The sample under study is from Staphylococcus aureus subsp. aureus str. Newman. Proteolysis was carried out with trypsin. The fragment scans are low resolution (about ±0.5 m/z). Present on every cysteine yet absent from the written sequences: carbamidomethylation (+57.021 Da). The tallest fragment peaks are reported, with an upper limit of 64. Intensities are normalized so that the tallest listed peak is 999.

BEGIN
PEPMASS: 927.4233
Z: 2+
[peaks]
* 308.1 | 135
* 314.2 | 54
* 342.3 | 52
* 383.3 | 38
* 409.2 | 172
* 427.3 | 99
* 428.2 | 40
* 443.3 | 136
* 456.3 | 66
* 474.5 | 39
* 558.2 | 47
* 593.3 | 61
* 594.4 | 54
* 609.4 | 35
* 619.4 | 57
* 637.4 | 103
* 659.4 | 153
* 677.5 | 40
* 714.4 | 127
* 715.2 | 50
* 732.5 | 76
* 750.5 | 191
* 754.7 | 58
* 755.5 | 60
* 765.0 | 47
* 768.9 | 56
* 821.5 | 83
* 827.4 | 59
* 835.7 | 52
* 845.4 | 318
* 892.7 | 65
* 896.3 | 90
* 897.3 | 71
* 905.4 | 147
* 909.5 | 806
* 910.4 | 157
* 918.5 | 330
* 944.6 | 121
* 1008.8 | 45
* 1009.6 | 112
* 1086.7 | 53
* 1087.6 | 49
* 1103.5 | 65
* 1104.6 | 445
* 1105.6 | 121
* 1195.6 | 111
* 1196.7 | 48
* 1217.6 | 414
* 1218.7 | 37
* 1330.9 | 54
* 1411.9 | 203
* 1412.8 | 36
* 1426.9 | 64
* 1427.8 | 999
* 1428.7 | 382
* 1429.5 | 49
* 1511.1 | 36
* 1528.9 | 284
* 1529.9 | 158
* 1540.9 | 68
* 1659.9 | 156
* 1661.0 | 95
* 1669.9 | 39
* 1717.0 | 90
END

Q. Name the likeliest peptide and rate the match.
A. HGMTPIICVGETDEER[+10.0083]
Chance of being right: 0.99
Runners-up: none close

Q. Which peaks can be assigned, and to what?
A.
308.1 b3-H2O
314.2 y2
409.2 b4-H2O
427.3 b4
428.2 b4 M+1
443.3 y3
558.2 y4
619.4 b6-H2O
637.4 b6
659.4 y5
714.4 y12 2+
732.5 b7-H2O
750.5 b7
765.0 y13 2+
821.5 y14-H2O 2+
827.4 y7-H2O
845.4 y7
918.5 precursor-H2O 2+
944.6 y8
1009.6 b9
1086.7 y9-H2O
1104.6 y9
1105.6 y9 M+1
1195.6 b11
1196.7 b11 M+1
1217.6 y10
1218.7 y10 M+1
1411.9 b13
1412.8 b13 M+1
1427.8 y12
1428.7 y12 M+1
1528.9 y13
1529.9 y13 M+1
1540.9 b14
1659.9 y14
1661.0 y14 M+1
1669.9 b15
1717.0 y15

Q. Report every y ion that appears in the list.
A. y2, y3, y4, y5, y7, y8, y9, y10, y12, y13, y14 and y15.

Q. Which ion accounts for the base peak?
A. m/z 1427.8 is due to y12, that is, the last 12 residues (PIICVGETDEER), charge 1+.

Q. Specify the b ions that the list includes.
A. b4, b6, b7, b9, b11, b13, b14 and b15.